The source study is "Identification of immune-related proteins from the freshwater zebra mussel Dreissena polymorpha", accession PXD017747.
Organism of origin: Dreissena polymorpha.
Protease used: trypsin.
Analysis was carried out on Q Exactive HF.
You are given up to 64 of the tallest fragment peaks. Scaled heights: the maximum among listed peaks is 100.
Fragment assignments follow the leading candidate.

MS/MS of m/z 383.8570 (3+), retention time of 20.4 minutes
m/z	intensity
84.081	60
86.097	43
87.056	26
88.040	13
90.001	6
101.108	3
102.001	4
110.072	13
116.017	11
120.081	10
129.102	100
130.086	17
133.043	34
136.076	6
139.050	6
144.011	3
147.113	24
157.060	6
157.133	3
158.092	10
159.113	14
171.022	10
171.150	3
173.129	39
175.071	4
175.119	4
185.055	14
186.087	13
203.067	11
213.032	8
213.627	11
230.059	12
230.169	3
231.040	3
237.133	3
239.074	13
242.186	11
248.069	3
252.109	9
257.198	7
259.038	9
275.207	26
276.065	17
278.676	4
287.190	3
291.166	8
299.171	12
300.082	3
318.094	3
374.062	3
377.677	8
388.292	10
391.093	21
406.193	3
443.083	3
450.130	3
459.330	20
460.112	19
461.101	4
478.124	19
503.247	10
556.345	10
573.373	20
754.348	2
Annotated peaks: y1 +K = 147.113; y2 +K = 275.207; y3 +L = 388.292; y4 +A = 459.330; y4++ = 230.169; y5 +N = 573.373; y5++ = 287.190; b2 +C[Carbamidomethyl]D = 276.065; b3 +D = 391.093; b4 +S = 478.124; y1-H2O = 129.102; y1-NH3 = 130.086; y2-H2O = 257.198; y5-NH3 = 556.345; y5-NH3++ = 278.676; b4-H2O = 460.112; a1 = 133.043; a2 = 248.069; a4 = 450.130; internal-NAL = 299.171; internal-DDS-H2O = 300.082; internal-DDS = 318.094; imm(K-NH3) = 84.081; imm(L/I) = 86.097; imm(N) = 87.056; imm(D) = 88.040; imm(K) = 101.108
Candidate sequences:
1. C[Carbamidomethyl]DDSVNALKK - almost certain
PTMs: carbamidomethylation on C1
Elemental formula: C46H80N14O18S
Theoretical neutral mass: 1148.5496 Da
Matched intensity: 63%
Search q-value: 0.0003
From protein: Sushi domain-containing protein (DPMN_061566, A0A9D4HII6)
Residues: 245-254
Order not shown by the fragments: C1-D2